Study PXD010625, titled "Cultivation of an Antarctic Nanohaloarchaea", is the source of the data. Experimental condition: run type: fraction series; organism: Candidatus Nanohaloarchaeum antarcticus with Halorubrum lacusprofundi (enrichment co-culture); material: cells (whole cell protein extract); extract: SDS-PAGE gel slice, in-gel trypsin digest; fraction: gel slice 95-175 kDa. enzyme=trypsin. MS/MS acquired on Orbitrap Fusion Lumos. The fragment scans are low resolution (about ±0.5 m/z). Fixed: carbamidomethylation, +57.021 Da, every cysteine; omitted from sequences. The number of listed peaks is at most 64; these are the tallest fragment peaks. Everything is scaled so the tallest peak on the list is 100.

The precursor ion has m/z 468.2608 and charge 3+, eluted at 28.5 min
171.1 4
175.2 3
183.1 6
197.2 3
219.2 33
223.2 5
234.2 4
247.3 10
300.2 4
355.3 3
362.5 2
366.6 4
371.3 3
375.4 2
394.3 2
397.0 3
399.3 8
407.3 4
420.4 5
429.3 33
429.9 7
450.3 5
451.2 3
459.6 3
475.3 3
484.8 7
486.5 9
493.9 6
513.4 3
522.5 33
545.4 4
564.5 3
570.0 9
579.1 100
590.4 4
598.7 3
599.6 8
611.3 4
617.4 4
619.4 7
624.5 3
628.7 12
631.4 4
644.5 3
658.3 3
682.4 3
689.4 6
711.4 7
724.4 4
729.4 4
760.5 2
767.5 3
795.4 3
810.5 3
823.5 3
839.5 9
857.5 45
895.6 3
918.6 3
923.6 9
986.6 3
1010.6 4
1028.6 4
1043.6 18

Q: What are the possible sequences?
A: FVLGEPERIQSK
P(correct): 0.99

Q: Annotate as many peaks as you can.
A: y2+ 234.2; y4+ 475.3; y5+ 631.4; y6+ 760.5; y7+ 857.5; y7++ 429.3; y8+ 986.6; y8++ 493.9; y9+ 1043.6; y9++ 522.5; y10++ 579.1; y11++ 628.7; b2+ 247.3; y7-H2O+ 839.5; y10-H2O++ 570.0; b4-H2O+ 399.3; a2+ 219.2